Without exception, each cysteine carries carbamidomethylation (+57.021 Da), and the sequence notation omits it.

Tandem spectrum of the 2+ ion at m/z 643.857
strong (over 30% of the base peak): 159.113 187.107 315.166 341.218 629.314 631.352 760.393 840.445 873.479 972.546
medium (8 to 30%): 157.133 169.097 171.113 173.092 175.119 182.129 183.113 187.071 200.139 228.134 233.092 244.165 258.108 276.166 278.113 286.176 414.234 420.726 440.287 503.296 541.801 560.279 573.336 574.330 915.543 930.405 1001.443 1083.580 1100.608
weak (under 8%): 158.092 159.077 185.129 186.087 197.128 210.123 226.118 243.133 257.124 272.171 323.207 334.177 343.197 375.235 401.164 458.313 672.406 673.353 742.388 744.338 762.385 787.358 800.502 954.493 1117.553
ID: SVQVLEGAQVTR (99%)
Molecular formula: C54H95N17O19 | Cleavages seen: 10 of 11 | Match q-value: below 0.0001 | Source protein: L-aspartate oxidase (SPO3244, Q5LNG1) | Organism: Ruegeria pomeroyi | Precursor neutral mass: 1285.699 Da
Fragment matches: 873.48 is y8, 760.39 is y7, 631.35 is y6, 315.17 is b3, 159.11 is a2, 972.55 is y9, 187.11 is b2, 175.12 is y1, 228.13 is internal VQ, 258.11 is internal EGA, 200.14 is internal VQ-28, 414.23 is b4, 541.80 is y10-18(2+), 1100.61 is y10, 187.07 is internal EG, 574.33 is y5, 276.17 is y2, 1083.58 is y10-17, 503.30 is y4, 169.10 is b2-18, 375.24 is y3, 742.39 is y7-18, 243.13 is internal LE, 159.08 is internal EG-28, 257.12 is internal GAQ, 158.09 is y1-17
Another precursor seems to contribute: AVYNPTSDVPPK, charge 2, m/z 644.33; its peaks: 171.11 is b2, 244.17 is y2, 334.18 is b3, 341.22 is y3, 440.29 is y4, 840.45 is y8, 954.49 is y9, 1117.55 is y10

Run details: Species in the dataset: Alteromonas macleodii and Ruegeria pomeroyi DSS-3. Recorded for this sample: strain: DSS-3; material: cells; medium: glucose + acetate. The protease here was trypsin. Note that the instrument was Orbitrap Fusion.